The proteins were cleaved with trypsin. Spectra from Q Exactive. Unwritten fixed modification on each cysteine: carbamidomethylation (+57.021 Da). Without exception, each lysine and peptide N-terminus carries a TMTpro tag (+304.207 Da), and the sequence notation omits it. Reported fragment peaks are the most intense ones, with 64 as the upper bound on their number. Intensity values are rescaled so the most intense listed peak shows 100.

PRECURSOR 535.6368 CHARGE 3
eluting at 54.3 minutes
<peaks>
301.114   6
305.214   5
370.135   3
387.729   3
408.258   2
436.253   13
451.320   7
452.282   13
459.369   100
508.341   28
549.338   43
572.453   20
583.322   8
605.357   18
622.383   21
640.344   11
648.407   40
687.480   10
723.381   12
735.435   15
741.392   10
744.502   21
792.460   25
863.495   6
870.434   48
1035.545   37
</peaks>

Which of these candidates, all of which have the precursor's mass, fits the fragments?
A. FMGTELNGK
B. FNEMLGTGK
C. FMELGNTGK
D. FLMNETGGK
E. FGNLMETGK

Option: A; peptide: FMGTELNGK. Ion types: b and y; matched: 8 for A, 3 for B, 4 for C, 3 for D and 3 for E.

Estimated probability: 0.99
Fragment assignments: [(305.214, "tag ion"), (451.320, "y1"), (452.282, "b1"), (508.341, "y2"), (583.322, "b2"), (605.357, "y3-NH3"), (622.383, "y3"), (640.344, "b3"), (723.381, "b4-H2O"), (741.392, "b4"), (870.434, "b5")]